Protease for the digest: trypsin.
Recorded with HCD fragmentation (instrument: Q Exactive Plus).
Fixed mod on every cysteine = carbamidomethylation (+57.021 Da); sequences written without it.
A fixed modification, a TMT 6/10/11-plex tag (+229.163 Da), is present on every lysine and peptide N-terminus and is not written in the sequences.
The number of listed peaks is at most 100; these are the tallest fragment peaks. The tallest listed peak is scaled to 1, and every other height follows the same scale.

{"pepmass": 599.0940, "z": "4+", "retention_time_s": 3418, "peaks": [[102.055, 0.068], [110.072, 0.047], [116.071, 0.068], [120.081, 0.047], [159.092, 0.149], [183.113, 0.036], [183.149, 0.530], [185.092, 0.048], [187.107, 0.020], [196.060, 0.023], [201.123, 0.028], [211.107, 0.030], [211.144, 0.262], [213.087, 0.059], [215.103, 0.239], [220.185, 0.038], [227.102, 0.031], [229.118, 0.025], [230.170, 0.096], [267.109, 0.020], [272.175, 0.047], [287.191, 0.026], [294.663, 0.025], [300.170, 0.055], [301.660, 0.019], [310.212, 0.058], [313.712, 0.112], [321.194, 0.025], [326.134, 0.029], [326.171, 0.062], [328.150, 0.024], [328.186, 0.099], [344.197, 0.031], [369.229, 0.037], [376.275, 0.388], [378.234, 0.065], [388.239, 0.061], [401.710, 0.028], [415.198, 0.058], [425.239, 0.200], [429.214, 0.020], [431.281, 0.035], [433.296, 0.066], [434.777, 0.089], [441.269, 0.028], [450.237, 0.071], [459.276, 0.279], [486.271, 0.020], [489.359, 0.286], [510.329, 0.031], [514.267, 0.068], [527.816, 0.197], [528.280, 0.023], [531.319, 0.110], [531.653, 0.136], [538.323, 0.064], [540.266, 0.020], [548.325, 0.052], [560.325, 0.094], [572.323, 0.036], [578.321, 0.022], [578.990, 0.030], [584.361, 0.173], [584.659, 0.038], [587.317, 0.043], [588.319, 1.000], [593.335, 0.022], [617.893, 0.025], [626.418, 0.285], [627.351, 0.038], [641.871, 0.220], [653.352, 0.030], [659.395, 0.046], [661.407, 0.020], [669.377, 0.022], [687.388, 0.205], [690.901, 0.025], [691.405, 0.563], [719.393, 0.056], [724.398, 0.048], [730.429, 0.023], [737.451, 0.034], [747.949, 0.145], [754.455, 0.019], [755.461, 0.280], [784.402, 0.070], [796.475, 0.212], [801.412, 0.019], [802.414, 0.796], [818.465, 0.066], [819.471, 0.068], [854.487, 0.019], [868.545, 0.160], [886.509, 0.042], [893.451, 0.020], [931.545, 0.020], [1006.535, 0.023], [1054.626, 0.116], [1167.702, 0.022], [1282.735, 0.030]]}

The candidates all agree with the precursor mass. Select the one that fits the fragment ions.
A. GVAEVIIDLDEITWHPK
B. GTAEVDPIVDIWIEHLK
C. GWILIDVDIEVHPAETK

Answer B: GTAEVDPIVDIWIEHLK.

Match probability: 99%
Ions assigned: 102.055 -> immonium E; 110.072 -> immonium H; 159.092 -> immonium W; 183.149 -> internal PI-CO; 185.092 -> internal DP-CO; 187.107 -> internal VD-CO; 201.123 -> internal EV-CO; 211.107 -> internal EV-H2O; 211.144 -> internal PI; 213.087 -> internal DP; 215.103 -> internal VD; 229.118 -> internal EV; 230.170 -> whole tag; 267.109 -> internal EH; 272.175 -> internal IW-CO; 287.191 -> b1; 300.170 -> internal IW; 310.212 -> internal PIV; 313.712 -> y3^2; 326.171 -> internal DPI; 328.186 -> internal IVD; 369.229 -> y4-H2O^2; 376.275 -> y1; 378.234 -> y4^2; 388.239 -> b2; 415.198 -> internal DIW; 425.239 -> internal VDPI; 429.214 -> internal WIE; 431.281 -> a3; 434.777 -> y5^2; 441.269 -> b3-H2O; 459.276 -> b3; 489.359 -> y2; 514.267 -> internal VDIW; 527.816 -> y6^2; 528.280 -> internal DIWI; 531.319 -> y11^3; 531.653 -> y11^3 iso1; 538.323 -> internal PIVDI; 560.325 -> a4; 584.361 -> y7^2; 588.319 -> b4; 626.418 -> y3; 641.871 -> y8^2; 659.395 -> a5; 669.377 -> y15^3; 687.388 -> b5; 691.405 -> y9^2; 724.398 -> internal PIVDIW; 737.451 -> y4-H2O; 747.949 -> y10^2; 755.461 -> y4; 784.402 -> b6-H2O; 796.475 -> y11^2; 802.414 -> b6; 868.545 -> y5; 1054.626 -> y6; 1167.702 -> y7; 1282.735 -> y8